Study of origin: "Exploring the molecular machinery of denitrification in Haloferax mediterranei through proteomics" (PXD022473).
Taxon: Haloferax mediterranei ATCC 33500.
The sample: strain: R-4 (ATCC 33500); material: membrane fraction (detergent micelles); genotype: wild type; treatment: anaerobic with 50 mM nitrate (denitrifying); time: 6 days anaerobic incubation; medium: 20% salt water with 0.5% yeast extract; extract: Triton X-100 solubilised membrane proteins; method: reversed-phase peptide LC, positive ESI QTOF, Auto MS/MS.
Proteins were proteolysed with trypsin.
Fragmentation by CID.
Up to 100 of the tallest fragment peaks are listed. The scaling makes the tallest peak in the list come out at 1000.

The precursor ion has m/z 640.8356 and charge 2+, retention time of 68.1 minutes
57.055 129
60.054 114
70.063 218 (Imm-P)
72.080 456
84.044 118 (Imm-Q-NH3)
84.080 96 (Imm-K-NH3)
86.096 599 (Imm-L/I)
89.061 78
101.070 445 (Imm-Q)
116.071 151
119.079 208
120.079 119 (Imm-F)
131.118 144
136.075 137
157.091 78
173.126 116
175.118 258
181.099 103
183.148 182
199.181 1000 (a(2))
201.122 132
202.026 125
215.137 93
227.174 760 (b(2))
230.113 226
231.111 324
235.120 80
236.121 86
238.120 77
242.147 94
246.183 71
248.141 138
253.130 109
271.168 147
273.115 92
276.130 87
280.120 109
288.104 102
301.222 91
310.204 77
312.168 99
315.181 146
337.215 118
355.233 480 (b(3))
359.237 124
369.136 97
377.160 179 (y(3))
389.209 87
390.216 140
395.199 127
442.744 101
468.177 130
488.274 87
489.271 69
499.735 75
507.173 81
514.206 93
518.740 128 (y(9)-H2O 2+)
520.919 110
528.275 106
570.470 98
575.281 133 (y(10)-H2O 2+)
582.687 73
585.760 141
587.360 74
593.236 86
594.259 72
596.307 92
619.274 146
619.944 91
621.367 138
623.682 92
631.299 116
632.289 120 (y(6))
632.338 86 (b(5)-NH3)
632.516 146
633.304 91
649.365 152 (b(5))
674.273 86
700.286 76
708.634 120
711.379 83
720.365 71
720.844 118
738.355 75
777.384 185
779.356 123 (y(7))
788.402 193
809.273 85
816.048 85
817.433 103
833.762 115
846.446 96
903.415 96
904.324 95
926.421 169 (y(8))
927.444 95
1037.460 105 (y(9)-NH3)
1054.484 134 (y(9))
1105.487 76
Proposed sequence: IIQFFGPTN(+0.98)DK
ID confidence: 75%
Alternatives: another sequence or form, 25%
Precursor neutral mass: 1279.657 Da